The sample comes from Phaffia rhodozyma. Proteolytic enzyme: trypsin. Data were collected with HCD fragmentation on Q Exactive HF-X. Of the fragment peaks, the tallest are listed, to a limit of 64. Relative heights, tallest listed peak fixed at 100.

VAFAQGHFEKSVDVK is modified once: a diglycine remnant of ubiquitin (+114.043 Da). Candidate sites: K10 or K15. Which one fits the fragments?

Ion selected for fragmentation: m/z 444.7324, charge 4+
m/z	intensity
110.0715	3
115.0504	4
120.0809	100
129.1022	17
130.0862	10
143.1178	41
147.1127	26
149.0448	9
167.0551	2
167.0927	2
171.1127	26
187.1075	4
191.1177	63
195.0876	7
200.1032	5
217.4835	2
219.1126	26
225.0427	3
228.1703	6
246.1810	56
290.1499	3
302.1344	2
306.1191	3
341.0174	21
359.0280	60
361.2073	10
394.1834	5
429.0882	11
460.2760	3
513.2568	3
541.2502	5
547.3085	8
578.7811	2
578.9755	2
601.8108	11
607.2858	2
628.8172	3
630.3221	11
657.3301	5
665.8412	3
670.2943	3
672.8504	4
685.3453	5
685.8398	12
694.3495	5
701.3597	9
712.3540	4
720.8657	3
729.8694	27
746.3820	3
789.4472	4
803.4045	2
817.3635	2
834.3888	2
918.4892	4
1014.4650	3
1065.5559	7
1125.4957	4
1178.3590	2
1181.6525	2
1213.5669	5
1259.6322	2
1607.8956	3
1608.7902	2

The modification sits at K10, so the peptide is VAFAQGHFEK(+114.04)SVDVK. y1 at 147.1127, y2 at 246.1810 and y3 at 361.2073 will fit K10 but will not fit K15.

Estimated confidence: 0.99
Explained peaks:
F immonium: 120.0809
int(AF-28): 191.1177
y2: 246.1810
a2: 143.1178
y12^2: 729.8694
b2: 171.1127
int(AF): 219.1126
y1: 147.1127
y1-18: 129.1022
y11-17^2: 685.8398
y10^2: 630.3221
y9^2: 601.8108
y3: 361.2073
y1-17: 130.0862
y5: 547.3085
int(GH): 195.0876
y8: 1065.5559
y2-18: 228.1703
int(AQGH): 394.1834
int(AQ): 200.1032
y11^2: 694.3495
y11-18^2: 685.3453
y7: 918.4892
y6: 789.4472
int(SV): 187.1075
y4: 460.2760
y12-18^2: 720.8657
int(AFA): 290.1499
H immonium: 110.0715
int(SVD): 302.1344
int(GH-28): 167.0927
y13^2: 803.4045
y10: 1259.6322